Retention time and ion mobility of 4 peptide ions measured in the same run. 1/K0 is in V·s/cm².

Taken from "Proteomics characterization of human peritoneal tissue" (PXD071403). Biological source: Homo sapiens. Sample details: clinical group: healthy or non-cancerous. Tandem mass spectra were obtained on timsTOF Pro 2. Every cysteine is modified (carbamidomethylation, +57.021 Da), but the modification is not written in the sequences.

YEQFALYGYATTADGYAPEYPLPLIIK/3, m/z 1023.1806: 39.6 min, 1/K0 1.054
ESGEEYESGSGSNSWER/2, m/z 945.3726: 12.8 min, 1/K0 1.051
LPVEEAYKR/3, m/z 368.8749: 9.2 min, 1/K0 0.712
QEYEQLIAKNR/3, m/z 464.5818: 12.7 min, 1/K0 0.774